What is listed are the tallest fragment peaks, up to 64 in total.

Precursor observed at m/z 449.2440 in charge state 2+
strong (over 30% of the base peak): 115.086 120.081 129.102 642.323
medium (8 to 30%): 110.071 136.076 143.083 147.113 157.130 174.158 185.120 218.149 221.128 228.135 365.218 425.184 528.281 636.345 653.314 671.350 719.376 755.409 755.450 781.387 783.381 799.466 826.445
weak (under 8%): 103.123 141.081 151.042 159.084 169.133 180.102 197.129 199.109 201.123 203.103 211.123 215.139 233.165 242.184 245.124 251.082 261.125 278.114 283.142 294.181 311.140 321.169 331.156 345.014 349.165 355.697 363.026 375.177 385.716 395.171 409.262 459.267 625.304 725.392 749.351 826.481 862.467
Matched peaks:
147.11,y1
218.15,y2
365.22,y3
528.28,y4
642.32,y5
755.41,y6
826.45,y7
143.08,b2
129.10,y1-H2O
201.12,y2-NH3
625.30,y5-NH3
115.09,a2
425.18,internal NYF
120.08,imm. F
136.08,imm. Y
What it could be: {"AALNYFAK": 0.99}
Mods: none | Elemental formula: C43H64N10O11 | Error: -2.4 ppm | Cleavages seen: 7 of 7 | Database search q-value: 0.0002 | Neutral mass: 896.473 Da | Residues whose order the peaks leave open: none

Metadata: The peptides come from proteins digested with trypsin.